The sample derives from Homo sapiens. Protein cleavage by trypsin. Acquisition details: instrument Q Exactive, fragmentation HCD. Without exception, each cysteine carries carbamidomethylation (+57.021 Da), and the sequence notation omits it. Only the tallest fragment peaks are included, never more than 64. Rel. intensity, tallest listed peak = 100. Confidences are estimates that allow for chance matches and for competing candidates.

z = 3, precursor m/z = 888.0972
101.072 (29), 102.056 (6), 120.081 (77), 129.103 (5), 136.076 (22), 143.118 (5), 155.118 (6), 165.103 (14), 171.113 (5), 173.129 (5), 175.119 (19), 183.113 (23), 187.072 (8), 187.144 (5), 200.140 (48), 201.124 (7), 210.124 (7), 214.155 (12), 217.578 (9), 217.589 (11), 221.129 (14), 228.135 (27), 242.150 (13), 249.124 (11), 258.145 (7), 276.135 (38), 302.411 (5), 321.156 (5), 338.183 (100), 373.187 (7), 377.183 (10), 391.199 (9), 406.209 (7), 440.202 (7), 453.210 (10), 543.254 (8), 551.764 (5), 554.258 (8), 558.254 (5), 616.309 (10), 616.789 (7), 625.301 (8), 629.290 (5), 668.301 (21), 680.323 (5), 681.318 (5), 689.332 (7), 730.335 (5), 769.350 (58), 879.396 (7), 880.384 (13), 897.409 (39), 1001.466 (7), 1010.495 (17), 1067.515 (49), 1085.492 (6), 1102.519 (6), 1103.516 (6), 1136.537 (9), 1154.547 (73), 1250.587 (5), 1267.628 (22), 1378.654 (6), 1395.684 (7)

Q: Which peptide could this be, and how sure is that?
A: QVYK[GG]GEEATFQISGLQTNTDYR, 0.99

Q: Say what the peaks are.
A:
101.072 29 a1
102.056 6 imm. E
120.081 77 imm. F
129.103 5 none
136.076 22 imm. Y
143.118 5 int(GL-28)
155.118 6 none
165.103 14 none
171.113 5 int(GL)
173.129 5 int(IS-28)
175.119 19 y1
183.113 23 int(IS-18)
187.072 8 int(GE)
187.144 5 none
200.140 48 a2
201.124 7 int(IS)
210.124 7 b2-18
214.155 12 int(QI-28)
217.578 9 none
217.589 11 none
221.129 14 int(TF-28)
228.135 27 b2
242.150 13 int(QI)
249.124 11 int(TF)
258.145 7 int(ISG)
276.135 38 int(FQ)
302.411 5 none
321.156 5 y2-17
338.183 100 y2
373.187 7 b3-18
377.183 10 int(TFQ)
391.199 9 b3
406.209 7 int(YK[GG])
440.202 7 y7-18^2
453.210 10 y3
543.254 8 none
551.764 5 b9-18^2
554.258 8 y4
558.254 5 int(K[GG]GEE)
616.309 10 b4-17
616.789 7 none
625.301 8 b10-18^2
629.290 5 none
668.301 21 y5
680.323 5 none
681.318 5 none
689.332 7 b11-18^2
730.335 5 none
769.350 58 y6
879.396 7 y7-18
880.384 13 y7-17
897.409 39 y7
1001.466 7 b8-18
1010.495 17 y8
1067.515 49 y9
1085.492 6 none
1102.519 6 b9-18
1103.516 6 b9-18 iso1
1136.537 9 none
1154.547 73 y10
1250.587 5 none
1267.628 22 y11
1378.654 6 none
1395.684 7 y12

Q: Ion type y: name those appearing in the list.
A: y1, y2, y3, y4, y5, y6, y7, y8, y9, y10, y11 and y12.

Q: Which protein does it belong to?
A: Fibronectin type III domain-containing protein 3B (FNDC3B, Q53EP0), residues 1101 to 1122.

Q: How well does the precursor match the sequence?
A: The expected m/z is 888.0963, making the error +1.0 ppm.